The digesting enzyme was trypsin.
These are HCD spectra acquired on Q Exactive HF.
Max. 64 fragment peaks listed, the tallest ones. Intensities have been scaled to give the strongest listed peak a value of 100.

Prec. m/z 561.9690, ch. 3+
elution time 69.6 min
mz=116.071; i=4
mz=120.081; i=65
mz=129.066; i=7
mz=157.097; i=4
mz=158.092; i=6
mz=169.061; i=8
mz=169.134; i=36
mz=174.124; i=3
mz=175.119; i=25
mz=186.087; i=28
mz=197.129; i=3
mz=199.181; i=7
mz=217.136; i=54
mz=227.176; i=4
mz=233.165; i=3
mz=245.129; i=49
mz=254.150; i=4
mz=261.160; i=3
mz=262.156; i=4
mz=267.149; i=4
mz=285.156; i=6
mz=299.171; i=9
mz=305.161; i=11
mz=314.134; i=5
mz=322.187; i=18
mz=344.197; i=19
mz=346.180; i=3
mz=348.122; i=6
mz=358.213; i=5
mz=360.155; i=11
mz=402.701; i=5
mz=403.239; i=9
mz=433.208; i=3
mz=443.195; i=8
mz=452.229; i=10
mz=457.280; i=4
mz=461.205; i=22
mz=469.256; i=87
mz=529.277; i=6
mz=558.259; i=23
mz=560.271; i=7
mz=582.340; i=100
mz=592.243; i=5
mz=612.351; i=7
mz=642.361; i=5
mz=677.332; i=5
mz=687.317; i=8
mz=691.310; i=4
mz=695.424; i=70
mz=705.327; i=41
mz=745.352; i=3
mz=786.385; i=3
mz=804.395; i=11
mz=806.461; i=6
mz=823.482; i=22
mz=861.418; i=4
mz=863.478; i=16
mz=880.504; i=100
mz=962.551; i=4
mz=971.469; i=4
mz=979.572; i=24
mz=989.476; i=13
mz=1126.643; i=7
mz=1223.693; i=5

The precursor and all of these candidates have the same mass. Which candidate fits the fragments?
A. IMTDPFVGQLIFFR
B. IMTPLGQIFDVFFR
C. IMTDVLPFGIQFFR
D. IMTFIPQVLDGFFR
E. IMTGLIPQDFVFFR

A
The b and y ion matches total 19 for A, 5 for B, 9 for C, 5 for D and 5 for E.

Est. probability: 99%
Fragment ions: y1+ = 175.119 | y2+ = 322.187 | y3+ = 469.256 | y4+ = 582.340 | y5+ = 695.424 | y6+ = 823.482 | y7+ = 880.504 | y8+ = 979.572 | y9+ = 1126.643 | y10+ = 1223.693 | y10++ = 612.351 | b2+ = 245.129 | b3+ = 346.180 | b4+ = 461.205 | b5+ = 558.259 | b6+ = 705.327 | b7+ = 804.395 | b8+ = 861.418 | b9+ = 989.476 | y1-NH3+ = 158.092 | y2-NH3+ = 305.161 | y3-NH3+ = 452.229 | y6-NH3+ = 806.461 | y7-NH3+ = 863.478 | y8-NH3+ = 962.551 | b4-H2O+ = 443.195 | b6-H2O+ = 687.317 | b7-H2O+ = 786.385 | b9-H2O+ = 971.469 | a2+ = 217.136 | a4+ = 433.208 | a6+ = 677.332 | int. VG = 157.097 | int. GQ = 186.087 | int. LI-CO = 199.181 | int. LI = 227.176 | int. IF-CO = 233.165 | int. IF = 261.160 | int. VGQ = 285.156 | int. GQL = 299.171 | int. TDP = 314.134 | int. PFV = 344.197 | int. MTD = 348.122 | int. DPF = 360.155 | int. PFVGQ = 529.277 | int. PFVGQL = 642.361 | imm. F = 120.081